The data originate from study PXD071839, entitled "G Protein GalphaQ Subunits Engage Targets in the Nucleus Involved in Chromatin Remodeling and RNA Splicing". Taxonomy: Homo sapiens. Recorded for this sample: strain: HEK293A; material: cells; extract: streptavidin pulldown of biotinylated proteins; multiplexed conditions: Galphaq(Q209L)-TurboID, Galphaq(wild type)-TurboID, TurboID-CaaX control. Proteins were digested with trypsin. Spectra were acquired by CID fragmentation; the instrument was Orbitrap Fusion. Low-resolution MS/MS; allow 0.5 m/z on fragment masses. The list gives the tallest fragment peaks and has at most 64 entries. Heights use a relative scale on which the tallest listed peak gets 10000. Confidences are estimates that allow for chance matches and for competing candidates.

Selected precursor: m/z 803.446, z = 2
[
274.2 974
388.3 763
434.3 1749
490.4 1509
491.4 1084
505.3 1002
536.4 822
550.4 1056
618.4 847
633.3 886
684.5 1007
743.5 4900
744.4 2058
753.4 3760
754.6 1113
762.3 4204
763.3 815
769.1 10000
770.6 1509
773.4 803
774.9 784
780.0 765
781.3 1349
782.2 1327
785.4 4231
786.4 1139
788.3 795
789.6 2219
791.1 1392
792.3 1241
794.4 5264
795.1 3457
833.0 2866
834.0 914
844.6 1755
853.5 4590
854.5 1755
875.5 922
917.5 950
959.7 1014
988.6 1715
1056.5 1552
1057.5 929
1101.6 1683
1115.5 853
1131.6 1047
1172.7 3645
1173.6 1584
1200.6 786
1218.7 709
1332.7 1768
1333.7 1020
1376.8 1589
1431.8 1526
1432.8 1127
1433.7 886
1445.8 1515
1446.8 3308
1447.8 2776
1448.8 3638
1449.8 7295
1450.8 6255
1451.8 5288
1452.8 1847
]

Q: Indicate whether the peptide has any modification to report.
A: Yep: a TMTpro tag on the N-terminus.

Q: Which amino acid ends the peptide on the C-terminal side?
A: Arginine (R).

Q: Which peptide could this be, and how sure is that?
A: (tmtpro)-EAGAELLTEVNR - 0.98

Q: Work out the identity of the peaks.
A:
388.3  y3
434.3  b1
505.3  b2
618.4  y5
633.3  b4
762.3  b5
763.3  b5+i
794.4  precursor-H2O²⁺
844.6  y7
875.5  b6
988.6  b7
1101.6  y10
1172.7  y11
1173.6  y11+i
1200.6  b9-H2O
1218.7  b9
1431.8  b11
1432.8  b11+i

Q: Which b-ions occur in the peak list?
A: b1, b2, b4, b5, b6, b7, b9 and b11.

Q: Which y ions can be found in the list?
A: y3, y5, y7, y10 and y11.